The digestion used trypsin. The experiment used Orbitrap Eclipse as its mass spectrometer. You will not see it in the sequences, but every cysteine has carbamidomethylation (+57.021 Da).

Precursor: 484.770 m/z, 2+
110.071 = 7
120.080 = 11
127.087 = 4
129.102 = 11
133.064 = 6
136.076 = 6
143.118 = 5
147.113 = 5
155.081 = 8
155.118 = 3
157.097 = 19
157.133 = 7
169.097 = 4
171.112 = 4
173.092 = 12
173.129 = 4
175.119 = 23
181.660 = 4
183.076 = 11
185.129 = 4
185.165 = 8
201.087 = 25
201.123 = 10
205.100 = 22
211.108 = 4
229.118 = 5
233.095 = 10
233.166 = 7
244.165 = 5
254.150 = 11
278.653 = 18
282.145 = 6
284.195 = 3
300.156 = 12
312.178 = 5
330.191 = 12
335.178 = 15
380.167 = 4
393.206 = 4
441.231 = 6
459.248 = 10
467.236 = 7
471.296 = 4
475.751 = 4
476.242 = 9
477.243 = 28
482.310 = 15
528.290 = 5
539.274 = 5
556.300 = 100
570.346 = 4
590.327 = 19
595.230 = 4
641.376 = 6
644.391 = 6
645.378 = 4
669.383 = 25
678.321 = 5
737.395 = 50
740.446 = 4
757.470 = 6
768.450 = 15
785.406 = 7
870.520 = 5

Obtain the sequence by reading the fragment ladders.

The precursor is at m/z 484.770, its charge is 2+, and its neutral mass is 967.525 Da.

Series: y; read from: C-terminus; start: water plus a proton (19.018):
y1 175.119: +156.101 = R
y2 312.178: +137.059 = H
y3 459.248: +147.070 = F
y4 556.300: +97.052 = P
y5 669.383: +113.083 = L/I
y6 768.450: +99.067 = V
Between the last y ion and the whole peptide (MH+): 200.08 = possibly A + E (order not shown)

The b ladder begins at 1.007 (a proton) and is read from the N-terminus:
b2 201.087: +200.080 = possibly A + E (order not shown)
b3 300.156: +99.069 = V

That gives [gap 200.080]VLPFHR; these steps do not settle the rest. I and L are not distinguished.

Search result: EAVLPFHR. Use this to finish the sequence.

EA weighs 200.080, for the gap of 200.080.
The peptide's calculated mass is 967.524 Da.

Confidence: confident
Interpreted peaks: y1 at 175.119; y2 at 312.178; y3 at 459.248; y4 at 556.300; y4++ at 278.653; y5 at 669.383; y6 at 768.450; b2 at 201.087; b3 at 300.156; y4-NH3 at 539.274; b2-H2O at 183.076; b3-H2O at 282.145; a2 at 173.092; AV-CO internal at 143.118; AV internal at 171.112; AVL internal at 284.195; H immonium at 110.071; F immonium at 120.080